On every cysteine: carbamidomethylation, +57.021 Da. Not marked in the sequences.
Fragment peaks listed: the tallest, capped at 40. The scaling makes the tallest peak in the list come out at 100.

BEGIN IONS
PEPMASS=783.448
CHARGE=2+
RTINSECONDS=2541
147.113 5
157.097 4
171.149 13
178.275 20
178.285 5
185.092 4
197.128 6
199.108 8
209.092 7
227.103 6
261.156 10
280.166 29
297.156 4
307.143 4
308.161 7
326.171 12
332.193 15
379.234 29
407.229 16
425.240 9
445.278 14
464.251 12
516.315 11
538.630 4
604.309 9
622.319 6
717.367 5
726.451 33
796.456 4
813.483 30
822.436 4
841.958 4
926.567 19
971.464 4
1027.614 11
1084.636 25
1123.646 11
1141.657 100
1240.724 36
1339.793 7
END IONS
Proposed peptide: EPVVGGTLSPLALANK
Match probability: 0.99
Theoretical neutral mass: 1564.8825 Da
Share of listed intensity explained: 77%
Bonds covered: 13 of 15
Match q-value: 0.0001
Measured neutral mass: 1564.881 Da
Assignments: y(1) at 147.113, int. VG at 157.097, int. SP at 185.092, int. PV at 197.128, a(2) at 199.108, b(2)-18 at 209.092, b(2) at 227.103, y(2) at 261.156, b(3)-18 at 308.161, b(3) at 326.171, y(3) at 332.193, b(4)-18 at 407.229, b(4) at 425.240, y(4) at 445.278, b(5)-18 at 464.251, y(5) at 516.315, b(7)-18 at 622.319, y(7) at 726.451, y(8)-17 at 796.456, y(8) at 813.483, b(9)-18 at 822.436, y(9) at 926.567, y(10) at 1027.614, y(11) at 1084.636, y(12)-18 at 1123.646, y(12) at 1141.657, y(13) at 1240.724, y(14) at 1339.793

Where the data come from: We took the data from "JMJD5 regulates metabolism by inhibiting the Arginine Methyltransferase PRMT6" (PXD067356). Organisms in this study: Homo sapiens and Mus musculus. Recorded for this sample: genotype: JMJD5 wild type. Proteins were digested with trypsin. The instrument was Orbitrap Fusion Lumos, and the fragmentation method was HCD.